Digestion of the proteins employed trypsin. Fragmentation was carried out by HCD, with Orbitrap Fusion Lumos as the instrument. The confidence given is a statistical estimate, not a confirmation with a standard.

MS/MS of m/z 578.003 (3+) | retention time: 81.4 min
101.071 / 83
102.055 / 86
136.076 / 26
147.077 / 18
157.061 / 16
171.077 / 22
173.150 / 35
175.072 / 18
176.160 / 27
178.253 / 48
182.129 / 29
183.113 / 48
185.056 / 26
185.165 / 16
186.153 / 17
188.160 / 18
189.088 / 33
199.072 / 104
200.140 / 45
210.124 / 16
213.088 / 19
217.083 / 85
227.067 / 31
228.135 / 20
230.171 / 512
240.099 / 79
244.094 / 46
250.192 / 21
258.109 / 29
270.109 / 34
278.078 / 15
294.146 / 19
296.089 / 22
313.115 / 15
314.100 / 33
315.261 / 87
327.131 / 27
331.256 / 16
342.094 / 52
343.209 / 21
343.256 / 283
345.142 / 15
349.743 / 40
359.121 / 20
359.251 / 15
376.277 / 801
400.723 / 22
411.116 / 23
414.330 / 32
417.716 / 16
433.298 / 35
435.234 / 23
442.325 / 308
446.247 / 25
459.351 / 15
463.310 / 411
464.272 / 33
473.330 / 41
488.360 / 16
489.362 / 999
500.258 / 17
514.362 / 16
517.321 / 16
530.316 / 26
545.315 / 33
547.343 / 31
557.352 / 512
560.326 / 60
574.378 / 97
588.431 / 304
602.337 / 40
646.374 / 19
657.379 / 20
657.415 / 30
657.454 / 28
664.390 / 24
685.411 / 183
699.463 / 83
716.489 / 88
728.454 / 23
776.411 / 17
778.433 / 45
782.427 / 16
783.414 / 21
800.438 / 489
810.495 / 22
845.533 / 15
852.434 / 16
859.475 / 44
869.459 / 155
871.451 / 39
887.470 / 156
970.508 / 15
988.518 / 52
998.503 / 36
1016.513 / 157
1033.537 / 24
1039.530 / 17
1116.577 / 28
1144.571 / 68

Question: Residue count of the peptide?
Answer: It has 11 residues.

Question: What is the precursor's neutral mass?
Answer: By the relation M = (m/z − 1.00728) × 3, M is 1730.987 Da.

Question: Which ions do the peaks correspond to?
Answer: {"y2": 489.362, "y1": 376.277, "whole tag": 230.171, "b3": 557.352, "b5": 800.438, "b2": 442.325, "y3": 588.431, "b1": 343.256, "b4": 685.411, "b7": 1016.513, "b6": 887.470, "b6-18": 869.459, "int SE-18": 199.072, "y4": 716.489, "a1": 315.261, "E immonium": 102.055, "int SE": 217.083, "y4-17": 699.463, "Q immonium": 101.071, "int EQ-18": 240.099, "b8": 1144.571, "a7": 988.518, "int DQ": 244.094, "int QV-28": 200.140, "a6": 859.475, "b7-18": 998.503, "int SE-28": 189.088, "a2": 414.330, "a4": 657.415, "int EQ": 258.109, "a8": 1116.577, "int SEQ-18": 327.131, "b5-17": 783.414, "int QV": 228.135, "int DQD": 359.121, "b5-18": 782.427, "y1-17": 359.251, "int SEQ": 345.142, "y5": 845.533}

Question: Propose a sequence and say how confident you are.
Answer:
1) [+229.1629]-IVDQDSEQVLK[+229.1629] | near certain, 99%

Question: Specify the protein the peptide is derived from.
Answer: Flagellar protein FlaG protein (Dhaf_4161, B8FTS7), residues 89 to 99.

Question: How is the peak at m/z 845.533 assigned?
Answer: It is y5 at m/z 845.533: the last 5 residues (EQVLK), charge 1+.

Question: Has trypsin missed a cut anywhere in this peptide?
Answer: Zero.

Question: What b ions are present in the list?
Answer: b1, b2, b3, b4, b5, b6, b7 and b8.